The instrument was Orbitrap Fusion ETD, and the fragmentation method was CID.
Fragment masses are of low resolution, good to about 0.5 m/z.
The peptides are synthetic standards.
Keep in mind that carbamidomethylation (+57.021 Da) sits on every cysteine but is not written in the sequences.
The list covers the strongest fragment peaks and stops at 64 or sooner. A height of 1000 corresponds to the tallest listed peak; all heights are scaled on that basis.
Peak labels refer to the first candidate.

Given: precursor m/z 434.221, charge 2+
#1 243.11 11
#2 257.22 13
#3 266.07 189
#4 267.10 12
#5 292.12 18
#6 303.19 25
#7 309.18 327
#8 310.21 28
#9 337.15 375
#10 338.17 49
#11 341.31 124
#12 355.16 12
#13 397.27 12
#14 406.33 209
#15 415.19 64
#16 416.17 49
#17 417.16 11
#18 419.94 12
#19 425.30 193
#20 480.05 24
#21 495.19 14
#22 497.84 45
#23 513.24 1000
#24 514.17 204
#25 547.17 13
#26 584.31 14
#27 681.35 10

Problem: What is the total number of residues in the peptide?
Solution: 8 residues.

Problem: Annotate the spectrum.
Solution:
266.07	b3-H2O
303.19	y2
337.15	b4-H2O
341.31	y6^2
355.16	b4
425.30	precursor-H2O^2
513.24	y4
514.17	y4+i

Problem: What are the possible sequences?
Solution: EGPAPLHF, probability 99%